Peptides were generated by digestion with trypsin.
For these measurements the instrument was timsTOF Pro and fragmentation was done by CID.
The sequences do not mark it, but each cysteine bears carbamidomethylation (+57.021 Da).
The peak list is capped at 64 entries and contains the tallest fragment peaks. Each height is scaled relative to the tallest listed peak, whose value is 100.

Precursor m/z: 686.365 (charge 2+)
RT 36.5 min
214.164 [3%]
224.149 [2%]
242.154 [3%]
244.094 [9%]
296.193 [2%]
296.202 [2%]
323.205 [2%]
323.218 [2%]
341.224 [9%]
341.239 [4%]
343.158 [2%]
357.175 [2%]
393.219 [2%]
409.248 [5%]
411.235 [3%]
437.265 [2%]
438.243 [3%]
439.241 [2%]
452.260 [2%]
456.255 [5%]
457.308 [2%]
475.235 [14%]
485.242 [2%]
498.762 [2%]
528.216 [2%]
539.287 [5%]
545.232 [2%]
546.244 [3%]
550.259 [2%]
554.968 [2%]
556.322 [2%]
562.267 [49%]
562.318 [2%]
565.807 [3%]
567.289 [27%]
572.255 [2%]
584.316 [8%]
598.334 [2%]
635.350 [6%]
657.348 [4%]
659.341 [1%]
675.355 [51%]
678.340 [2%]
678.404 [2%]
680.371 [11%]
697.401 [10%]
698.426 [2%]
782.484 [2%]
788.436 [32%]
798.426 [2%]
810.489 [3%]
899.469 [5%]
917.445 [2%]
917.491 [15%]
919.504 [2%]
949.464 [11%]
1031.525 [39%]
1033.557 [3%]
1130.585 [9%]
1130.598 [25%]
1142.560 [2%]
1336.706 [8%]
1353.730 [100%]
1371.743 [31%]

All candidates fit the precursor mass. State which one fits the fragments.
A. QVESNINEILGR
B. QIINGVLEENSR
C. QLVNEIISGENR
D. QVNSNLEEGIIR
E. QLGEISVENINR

Option C. The b and y ion matches total 1 for A, 2 for B, 9 for C, 0 for D and 2 for E.

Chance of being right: 0.99
Fragment assignments: 475.24 y4, 562.27 y5 +S, 675.36 y6 +I, 788.44 y7 +I, 917.49 y8 +E, 1031.53 y9 +N, 1130.59 y10 +V, 565.81 y10^2, 242.15 b2 +QL, 341.22 b3 +V, 584.32 b5 +NE, 697.40 b6 +I, 810.49 b7 +I, 545.23 y5-NH3, 657.35 y6-H2O, 899.47 y8-H2O, 323.22 b3-H2O, 437.27 b4-H2O, 438.24 b4-NH3, 567.29 b5-NH3, 680.37 b6-NH3, 1371.74 precursor, 244.09 int. NE, 456.26 int. LVNE